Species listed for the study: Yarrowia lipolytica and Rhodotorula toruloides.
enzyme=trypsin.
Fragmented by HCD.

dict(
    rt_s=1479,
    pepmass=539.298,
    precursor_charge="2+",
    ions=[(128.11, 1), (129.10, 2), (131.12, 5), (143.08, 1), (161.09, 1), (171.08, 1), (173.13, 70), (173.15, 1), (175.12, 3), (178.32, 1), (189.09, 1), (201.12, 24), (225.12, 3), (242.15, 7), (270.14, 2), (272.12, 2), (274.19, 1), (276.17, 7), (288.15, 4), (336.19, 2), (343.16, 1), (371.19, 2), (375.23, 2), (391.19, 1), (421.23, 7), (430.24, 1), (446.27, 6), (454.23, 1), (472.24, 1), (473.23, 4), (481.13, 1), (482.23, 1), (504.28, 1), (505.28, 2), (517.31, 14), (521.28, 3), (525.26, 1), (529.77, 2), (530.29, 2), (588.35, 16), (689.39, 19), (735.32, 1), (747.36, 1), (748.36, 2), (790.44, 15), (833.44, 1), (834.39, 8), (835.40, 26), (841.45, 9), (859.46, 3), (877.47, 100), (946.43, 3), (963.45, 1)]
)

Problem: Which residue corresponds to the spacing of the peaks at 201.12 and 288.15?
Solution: gap=87.03; residue=serine (S); residue mass=87.03

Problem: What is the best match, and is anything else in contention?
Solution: TVSTTAAATVR (secure)

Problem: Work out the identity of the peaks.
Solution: internal AA 143.08, internal ST-CO 161.09, internal ST-H2O 171.08, a2 173.13, y1 175.12, internal ST 189.09, b2 201.12, b3-H2O 270.14, y2 274.19, b3 288.15, y7-H2O 2+ 336.19, b4-H2O 371.19, y3 375.23, y9-H2O 2+ 430.24, y4 446.27, b5-H2O 472.24, y5 517.31, y6 588.35, y7 689.39, y8 790.44, y9-H2O 859.46, y9 877.47